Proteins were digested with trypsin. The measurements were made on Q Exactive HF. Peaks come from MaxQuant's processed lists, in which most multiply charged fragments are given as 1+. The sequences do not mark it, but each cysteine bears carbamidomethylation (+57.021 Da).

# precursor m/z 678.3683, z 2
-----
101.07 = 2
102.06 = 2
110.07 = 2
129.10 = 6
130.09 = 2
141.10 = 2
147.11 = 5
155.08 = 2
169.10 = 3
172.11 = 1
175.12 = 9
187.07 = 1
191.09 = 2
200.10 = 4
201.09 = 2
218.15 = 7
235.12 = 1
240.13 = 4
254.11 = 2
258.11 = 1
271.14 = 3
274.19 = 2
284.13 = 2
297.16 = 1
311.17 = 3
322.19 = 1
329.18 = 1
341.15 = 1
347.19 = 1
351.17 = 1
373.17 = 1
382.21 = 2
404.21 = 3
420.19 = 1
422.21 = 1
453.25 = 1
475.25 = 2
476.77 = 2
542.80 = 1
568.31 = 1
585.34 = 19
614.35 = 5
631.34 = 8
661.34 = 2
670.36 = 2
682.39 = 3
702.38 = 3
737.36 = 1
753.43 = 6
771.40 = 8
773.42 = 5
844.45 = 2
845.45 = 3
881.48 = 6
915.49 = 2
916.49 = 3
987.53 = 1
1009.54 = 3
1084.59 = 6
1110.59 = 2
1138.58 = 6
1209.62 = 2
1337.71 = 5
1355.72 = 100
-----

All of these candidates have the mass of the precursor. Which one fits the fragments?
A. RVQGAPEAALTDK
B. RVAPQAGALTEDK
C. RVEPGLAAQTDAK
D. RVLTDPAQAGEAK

D, RVLTDPAQAGEAK. Matched b and y fragment ions: 4 for A, 2 for B, 4 for C and 14 for D.

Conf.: very high
Ion assignments: 101.07 -> imm. Q; 102.06 -> imm. E; 129.10 -> y1-H2O; 130.09 -> y1-NH3; 147.11 -> y1; 218.15 -> y2; 258.11 -> int. AGE; 271.14 -> int. AQA; 284.13 -> int. DPA; 297.16 -> int. PAQ; 329.18 -> y3-H2O; 347.19 -> y3; 404.21 -> y4; 475.25 -> y5; 476.77 -> b9 2+; 568.31 -> b5-NH3; 585.34 -> b5; 682.39 -> b6; 753.43 -> b7; 771.40 -> y8; 881.48 -> b8; 1009.54 -> b10; 1110.59 -> a11; 1138.58 -> b11; 1209.62 -> b12; 1355.72 -> precursor